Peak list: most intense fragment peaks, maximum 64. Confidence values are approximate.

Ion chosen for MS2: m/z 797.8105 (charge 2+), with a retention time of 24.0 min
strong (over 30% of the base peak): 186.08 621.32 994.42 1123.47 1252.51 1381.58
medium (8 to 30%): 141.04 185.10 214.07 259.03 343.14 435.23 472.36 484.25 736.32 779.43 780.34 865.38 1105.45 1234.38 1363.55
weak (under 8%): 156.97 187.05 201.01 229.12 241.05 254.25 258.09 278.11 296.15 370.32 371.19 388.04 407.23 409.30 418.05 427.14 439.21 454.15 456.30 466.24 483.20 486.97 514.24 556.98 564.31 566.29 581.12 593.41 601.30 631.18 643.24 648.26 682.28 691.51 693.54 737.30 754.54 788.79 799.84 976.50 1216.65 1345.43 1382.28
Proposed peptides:
  (cam)-GVEEEEEDGEMRE [0.65]
Neutral mass: 1593.606 Da
Peak assignments: 186.08 is a2, 1381.58 is y11, 621.32 is y5, 1252.51 is y10, 994.42 is y8, 1123.47 is y9, 736.32 is y6, 1363.55 is y11-H2O, 865.38 is y7, 214.07 is b2, 435.23 is y3, 472.36 is b4, 343.14 is b3, 1105.45 is y9-H2O, 564.31 is y4, 454.15 is b4-H2O, 737.30 is y6 iso1, 691.51 is y11^2, 601.30 is b5, 976.50 is y8-H2O

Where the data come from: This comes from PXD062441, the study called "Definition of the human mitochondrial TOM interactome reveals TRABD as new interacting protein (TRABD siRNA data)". Taxon: Homo sapiens. Enzyme: trypsin. Note that the data were acquired on Orbitrap Ascend with HCD fragmentation. Fragment tolerance: 0.5 m/z.